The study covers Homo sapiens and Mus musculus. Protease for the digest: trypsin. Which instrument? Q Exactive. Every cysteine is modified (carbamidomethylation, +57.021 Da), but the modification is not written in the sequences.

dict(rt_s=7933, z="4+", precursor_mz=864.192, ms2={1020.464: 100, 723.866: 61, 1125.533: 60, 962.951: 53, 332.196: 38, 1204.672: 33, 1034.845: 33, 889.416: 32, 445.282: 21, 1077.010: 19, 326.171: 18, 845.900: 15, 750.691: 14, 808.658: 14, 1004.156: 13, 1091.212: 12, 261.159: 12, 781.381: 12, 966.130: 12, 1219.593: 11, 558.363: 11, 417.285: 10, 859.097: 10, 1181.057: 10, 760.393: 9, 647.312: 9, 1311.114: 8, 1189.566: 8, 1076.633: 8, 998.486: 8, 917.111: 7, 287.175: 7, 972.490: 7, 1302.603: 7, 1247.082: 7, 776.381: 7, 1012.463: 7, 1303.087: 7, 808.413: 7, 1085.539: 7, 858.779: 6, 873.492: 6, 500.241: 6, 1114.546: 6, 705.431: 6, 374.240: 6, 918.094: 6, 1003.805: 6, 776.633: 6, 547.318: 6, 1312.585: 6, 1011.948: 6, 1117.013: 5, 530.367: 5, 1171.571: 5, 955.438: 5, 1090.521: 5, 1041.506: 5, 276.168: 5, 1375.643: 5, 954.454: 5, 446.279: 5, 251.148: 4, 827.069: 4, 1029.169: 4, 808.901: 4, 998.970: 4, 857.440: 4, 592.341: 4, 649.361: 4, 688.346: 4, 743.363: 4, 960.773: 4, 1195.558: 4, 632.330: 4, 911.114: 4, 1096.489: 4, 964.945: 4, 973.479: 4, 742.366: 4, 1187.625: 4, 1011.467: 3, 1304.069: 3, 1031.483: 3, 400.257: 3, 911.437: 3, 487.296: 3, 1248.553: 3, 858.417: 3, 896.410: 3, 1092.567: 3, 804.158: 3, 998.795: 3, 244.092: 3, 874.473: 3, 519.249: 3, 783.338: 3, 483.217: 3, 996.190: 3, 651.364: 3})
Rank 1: LAFLLFKQDQPIDFSEDARPSPCYQLAQR
How sure: 99%
Mods: only the fixed ones | Elemental formula: C156H237N41O46S | Explained intensity: 65% | Backbone bonds with an ion: 19 of 28 | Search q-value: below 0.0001 | Measured neutral mass: 3452.739 Da
Fragment annotation: {"1020.464": "y17(2+)", "723.866": "y12(2+)", "1125.533": "y19(2+)", "962.951": "y16(2+)", "332.196": "b3", "1204.672": "b10", "889.416": "y15(2+)", "445.282": "b4", "1077.010": "y18(2+)", "326.171": "int(PID)", "845.900": "y14(2+)", "750.691": "y19(3+)", "261.159": "int(FL)", "781.381": "y13(2+)", "966.130": "y24(3+)", "1219.593": "y10", "558.363": "b5", "417.285": "a4", "1181.057": "y20-NH3(2+)", "1311.114": "y22(2+)", "1189.566": "y20(2+)", "917.111": "y23(3+)", "1302.603": "y22-NH3(2+)", "1247.082": "y21(2+)", "705.431": "b6", "1003.805": "y25(3+)", "1011.948": "y17-NH3(2+)", "1117.013": "y19-NH3(2+)", "530.367": "a5", "1090.521": "y27(3+)", "1041.506": "y26(3+)", "276.168": "int(FK)", "954.454": "y16-NH3(2+)", "688.346": "y11(2+)", "1187.625": "b10-NH3", "1011.467": "y17-H2O(2+)", "487.296": "y4", "244.092": "int(QD)", "651.364": "b11(2+)"}